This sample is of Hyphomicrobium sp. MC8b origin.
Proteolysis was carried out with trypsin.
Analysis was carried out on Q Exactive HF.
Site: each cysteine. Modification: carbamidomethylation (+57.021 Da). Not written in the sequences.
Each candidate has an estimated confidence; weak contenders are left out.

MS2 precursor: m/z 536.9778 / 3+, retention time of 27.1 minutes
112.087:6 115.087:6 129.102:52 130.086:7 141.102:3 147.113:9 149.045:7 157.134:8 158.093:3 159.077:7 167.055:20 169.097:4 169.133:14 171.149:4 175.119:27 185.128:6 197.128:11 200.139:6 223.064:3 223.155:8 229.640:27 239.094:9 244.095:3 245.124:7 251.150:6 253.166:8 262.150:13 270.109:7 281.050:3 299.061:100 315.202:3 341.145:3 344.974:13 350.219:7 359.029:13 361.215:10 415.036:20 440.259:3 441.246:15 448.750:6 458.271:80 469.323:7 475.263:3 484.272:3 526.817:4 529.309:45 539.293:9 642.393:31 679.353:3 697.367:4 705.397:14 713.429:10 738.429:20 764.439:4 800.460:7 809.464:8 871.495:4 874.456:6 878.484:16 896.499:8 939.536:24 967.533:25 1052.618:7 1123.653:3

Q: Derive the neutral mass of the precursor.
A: The value is 1607.912 Da, the product of (m/z − 1.00728) and 3.

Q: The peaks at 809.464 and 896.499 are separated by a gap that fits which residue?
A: The peaks are 87.035 apart, matching serine (S) with residue mass 87.032.

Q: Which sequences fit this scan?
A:
#1 AKIRPGDASALAPVSR, probability 0.99

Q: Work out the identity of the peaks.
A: 175.119 y1 | 262.150 y2 | 361.215 y3 | 458.271 y4 | 229.640 y4++ | 529.309 y5 | 642.393 y6 | 713.429 y7 | 800.460 y8 | 871.495 y9 | 705.397 y14++ | 200.139 b2 | 469.323 b4 | 738.429 b7 | 809.464 b8 | 896.499 b9 | 448.750 b9++ | 967.533 b10 | 484.272 b10++ | 158.093 y1-NH3 | 245.124 y2-NH3 | 440.259 y4-H2O | 441.246 y4-NH3 | 878.484 b9-H2O | 475.263 b10-H2O++ | 939.536 a10 | 141.102 internal AP-CO | 157.134 internal AL-CO | 159.077 internal AS | 169.097 internal AP | 169.133 internal PV-CO | 185.128 internal AL | 197.128 internal PV | 244.095 internal GDA | 270.109 internal PGD | 341.145 internal PGDA | 112.087 immonium R-NH3